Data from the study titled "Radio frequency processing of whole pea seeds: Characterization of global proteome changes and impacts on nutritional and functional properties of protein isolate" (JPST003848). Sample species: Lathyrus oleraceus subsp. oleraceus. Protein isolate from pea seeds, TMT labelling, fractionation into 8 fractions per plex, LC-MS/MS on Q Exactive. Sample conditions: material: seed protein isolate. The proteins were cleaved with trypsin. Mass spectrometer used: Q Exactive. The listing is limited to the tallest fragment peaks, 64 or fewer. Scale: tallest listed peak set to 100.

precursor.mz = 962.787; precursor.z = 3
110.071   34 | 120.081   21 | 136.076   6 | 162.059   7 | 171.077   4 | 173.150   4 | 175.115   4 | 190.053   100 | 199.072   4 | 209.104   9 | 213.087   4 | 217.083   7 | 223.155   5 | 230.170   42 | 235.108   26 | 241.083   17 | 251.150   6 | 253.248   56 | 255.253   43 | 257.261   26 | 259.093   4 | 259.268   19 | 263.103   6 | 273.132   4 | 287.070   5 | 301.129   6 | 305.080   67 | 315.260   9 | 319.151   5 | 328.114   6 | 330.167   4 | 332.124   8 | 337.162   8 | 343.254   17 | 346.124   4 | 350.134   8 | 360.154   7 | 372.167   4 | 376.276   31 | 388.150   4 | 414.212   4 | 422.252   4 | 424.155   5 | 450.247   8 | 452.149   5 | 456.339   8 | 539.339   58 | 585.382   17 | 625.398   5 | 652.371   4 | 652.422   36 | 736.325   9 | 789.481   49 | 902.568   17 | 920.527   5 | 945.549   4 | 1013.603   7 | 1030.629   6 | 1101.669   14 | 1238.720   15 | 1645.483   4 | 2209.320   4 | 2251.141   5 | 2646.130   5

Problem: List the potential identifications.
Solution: (+42.01)-M(+15.99)DFSTNGSEESELYHAQIHLYK(+229.16)
Reliability: near certain, 99%

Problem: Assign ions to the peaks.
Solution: y(1) at 376.276; y(2) at 539.339; y(3) at 652.422; y(4) at 789.481; y(5) at 902.568; y(6) at 1030.629; y(7) at 1101.669; y(8) at 1238.720; b(1) at 190.053; b(2) at 305.080; b(3) at 452.149; y(6)-NH3 at 1013.603; b(2)-CH4SO at 241.083; b(2)-H2O at 287.070; b(3)-CH4SO at 388.150; a(1) at 162.059; a(3) at 424.155; internal SE-H2O at 199.072; internal HA at 209.104; internal SE at 217.083; internal IH-CO at 223.155; internal FS at 235.108; internal IH at 251.150; internal EE at 259.093; internal DF at 263.103; internal YH at 301.129; internal SEE-H2O at 328.114; internal SEL at 330.167; internal DFS-H2O at 332.124; internal HAQ at 337.162; internal SEE at 346.124; internal DFS at 350.134; internal STNG at 360.154; internal YHA at 372.167; internal LYH at 414.212; internal HAQI at 450.247; imm(H) at 110.071; imm(F) at 120.081; imm(Y) at 136.076; whole tag at 230.170

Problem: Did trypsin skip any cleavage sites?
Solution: No missed cleavages.

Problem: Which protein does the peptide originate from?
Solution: (+)-6a-hydroxymaackiain 3-O-methyltransferase 1 (HMM1, O24305, Pisum sativum), residues 1 to 22; number of other genes with the same peptide: 3.

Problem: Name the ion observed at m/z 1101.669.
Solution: m/z 1101.669 = y(7); the last 7 residues (AQIHLYK), charge 1+.